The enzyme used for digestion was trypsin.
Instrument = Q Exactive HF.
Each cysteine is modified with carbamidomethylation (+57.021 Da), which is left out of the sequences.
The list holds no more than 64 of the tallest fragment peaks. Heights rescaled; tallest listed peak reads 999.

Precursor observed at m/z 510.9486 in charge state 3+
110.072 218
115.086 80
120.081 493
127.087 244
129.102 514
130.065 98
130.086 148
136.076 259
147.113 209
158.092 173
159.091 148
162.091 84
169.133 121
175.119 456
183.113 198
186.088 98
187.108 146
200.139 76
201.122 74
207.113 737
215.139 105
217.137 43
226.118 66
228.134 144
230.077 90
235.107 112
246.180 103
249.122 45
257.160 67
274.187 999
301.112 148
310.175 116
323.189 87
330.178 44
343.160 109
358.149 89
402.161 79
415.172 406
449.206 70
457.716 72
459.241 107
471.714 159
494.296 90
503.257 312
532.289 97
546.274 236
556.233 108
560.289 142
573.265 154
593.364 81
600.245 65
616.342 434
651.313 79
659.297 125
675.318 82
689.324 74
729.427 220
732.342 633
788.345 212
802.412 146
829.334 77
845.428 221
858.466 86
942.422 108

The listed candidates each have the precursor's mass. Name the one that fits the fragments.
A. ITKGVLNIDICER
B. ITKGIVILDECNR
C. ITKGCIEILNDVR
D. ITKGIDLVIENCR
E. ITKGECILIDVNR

(C)
Compare the matched b and y ions: 2 for A, 2 for B, 9 for C, 2 for D and 7 for E.

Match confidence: high
Peak labels: y1-NH3+ at 158.092 | y1+ at 175.119 | b2+ at 215.139 | y2-NH3+ at 257.160 | y2+ at 274.187 | int LND at 343.160 | int KGCI at 459.241 | y4+ at 503.257 | a5+ at 532.289 | b5+ at 560.289 | y5+ at 616.342 | y6+ at 729.427 | b7+ at 802.412 | y7+ at 858.466